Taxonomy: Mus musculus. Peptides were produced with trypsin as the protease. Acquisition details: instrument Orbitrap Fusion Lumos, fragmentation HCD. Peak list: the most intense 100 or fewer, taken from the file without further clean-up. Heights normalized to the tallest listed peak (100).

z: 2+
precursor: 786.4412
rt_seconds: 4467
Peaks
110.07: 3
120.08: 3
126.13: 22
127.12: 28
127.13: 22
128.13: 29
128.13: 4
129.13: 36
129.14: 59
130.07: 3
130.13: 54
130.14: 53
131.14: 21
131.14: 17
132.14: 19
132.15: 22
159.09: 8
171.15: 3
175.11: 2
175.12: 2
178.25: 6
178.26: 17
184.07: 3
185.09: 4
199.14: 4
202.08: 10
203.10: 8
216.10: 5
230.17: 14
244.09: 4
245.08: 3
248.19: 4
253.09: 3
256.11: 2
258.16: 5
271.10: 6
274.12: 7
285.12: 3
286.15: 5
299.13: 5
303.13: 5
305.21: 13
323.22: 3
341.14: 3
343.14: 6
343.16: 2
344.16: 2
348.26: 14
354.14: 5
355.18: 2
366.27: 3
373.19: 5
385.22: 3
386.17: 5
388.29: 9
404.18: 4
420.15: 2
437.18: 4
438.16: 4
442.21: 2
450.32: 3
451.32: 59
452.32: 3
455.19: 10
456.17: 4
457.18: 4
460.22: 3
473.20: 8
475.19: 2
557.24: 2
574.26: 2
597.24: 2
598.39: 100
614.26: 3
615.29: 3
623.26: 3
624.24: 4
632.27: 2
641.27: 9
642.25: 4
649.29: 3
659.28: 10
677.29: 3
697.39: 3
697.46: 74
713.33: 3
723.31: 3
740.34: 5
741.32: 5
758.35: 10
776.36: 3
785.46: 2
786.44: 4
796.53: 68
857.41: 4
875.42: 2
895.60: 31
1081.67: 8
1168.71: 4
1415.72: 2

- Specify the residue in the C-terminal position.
  K, lysine.

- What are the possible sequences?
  {"TTNSSWVVVFK[TMTpro]": "confident"}

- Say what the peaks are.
  598.39 = y2+; 697.46 = y3+; 796.53 = y4+; 129.14 = reporter ion; 451.32 = y1+; 130.13 = reporter ion; 130.14 = reporter ion; 129.13 = reporter ion; 895.60 = y5+; 128.13 = reporter ion; 127.12 = reporter ion; 126.13 = reporter ion; 127.13 = reporter ion; 132.15 = reporter ion; 131.14 = reporter ion; 132.14 = reporter ion; 131.14 = reporter ion; 305.21 = intact tag; 758.35 = b7-H2O+; 659.28 = b6-H2O+; 202.08 = int. NS; 159.09 = imm W; 1081.67 = y6+; 203.10 = b2+; 473.20 = b5-H2O+; 274.12 = int. SW; 286.15 = int. WV; 373.19 = int. SWV; 386.17 = b4-H2O+; 258.16 = int. WV-CO; 299.13 = b3-H2O+; 303.13 = int. TNS; 216.10 = int. TN; 185.09 = b2-H2O+; 786.44 = parent++; 404.18 = b4+; 199.14 = int. VV; 1168.71 = y7+; 128.13 = reporter ion; 857.41 = b8-H2O+; 171.15 = int. VV-CO; 120.08 = imm F; 385.22 = int. WVV; 649.29 = a6+; 677.29 = b6+; 184.07 = int. NS-H2O; 285.12 = int. TNS-H2O; 460.22 = int. SSWV; 776.36 = b7+; 452.32 = y1+ isotope; 475.19 = int. NSSW; 875.42 = b8+; 355.18 = int. SWV-H2O; 175.11 = a2+; 256.11 = int. SW-H2O